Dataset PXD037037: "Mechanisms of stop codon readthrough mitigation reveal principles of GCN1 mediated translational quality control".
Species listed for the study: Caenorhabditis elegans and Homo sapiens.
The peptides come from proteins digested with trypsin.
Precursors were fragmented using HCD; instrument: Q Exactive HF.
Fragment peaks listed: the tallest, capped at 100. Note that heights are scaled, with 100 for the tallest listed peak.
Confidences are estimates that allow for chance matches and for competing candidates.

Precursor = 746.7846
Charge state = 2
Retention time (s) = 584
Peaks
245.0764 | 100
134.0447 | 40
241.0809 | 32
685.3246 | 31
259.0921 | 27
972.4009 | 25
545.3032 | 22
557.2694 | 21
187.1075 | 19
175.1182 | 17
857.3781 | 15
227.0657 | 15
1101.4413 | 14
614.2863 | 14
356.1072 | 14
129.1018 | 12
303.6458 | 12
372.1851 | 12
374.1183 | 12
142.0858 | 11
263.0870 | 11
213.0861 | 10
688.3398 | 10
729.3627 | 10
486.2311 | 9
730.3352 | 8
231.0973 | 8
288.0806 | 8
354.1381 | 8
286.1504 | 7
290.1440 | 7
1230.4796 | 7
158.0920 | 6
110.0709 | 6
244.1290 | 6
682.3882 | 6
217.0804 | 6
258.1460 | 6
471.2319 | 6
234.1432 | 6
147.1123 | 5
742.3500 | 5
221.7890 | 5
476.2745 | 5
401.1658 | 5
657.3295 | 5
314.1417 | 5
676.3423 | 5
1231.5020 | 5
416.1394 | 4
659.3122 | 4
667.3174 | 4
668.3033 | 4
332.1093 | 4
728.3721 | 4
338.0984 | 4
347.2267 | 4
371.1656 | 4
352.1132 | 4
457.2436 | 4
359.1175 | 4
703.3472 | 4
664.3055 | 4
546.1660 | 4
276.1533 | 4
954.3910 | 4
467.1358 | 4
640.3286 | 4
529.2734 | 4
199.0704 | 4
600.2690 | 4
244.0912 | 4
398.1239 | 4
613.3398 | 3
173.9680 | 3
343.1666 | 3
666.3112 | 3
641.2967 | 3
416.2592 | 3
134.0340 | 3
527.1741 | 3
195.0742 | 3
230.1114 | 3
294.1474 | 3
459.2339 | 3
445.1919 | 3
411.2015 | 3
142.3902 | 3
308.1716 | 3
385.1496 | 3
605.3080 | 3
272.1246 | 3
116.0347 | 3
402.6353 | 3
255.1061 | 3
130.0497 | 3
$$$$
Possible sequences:
  K[Carboxymethyl]GQGGAGAGDDEEED: 0.75
  another sequence or form: 0.25
Peak identities:
134.0447	y1
263.0870	y2
244.1290	b2
372.1851	b3
486.2311	b5
557.2694	b6
614.2863	b7
685.3246	b8
343.1666	b8^2
742.3500	b9
857.3781	b10
972.4009	b11
1101.4413	b12
1230.4796	b13
116.0347	y1-H2O
245.0764	y2-H2O
374.1183	y3-H2O
411.2015	b4-H2O
667.3174	b8-H2O
668.3033	b8-NH3
954.3910	b11-H2O
529.2734	a6
657.3295	a8
231.0973	internal EE-CO
241.0809	internal EE-H2O
244.0912	internal AGD
259.0921	internal EE
288.0806	internal GDD
359.1175	internal AGDD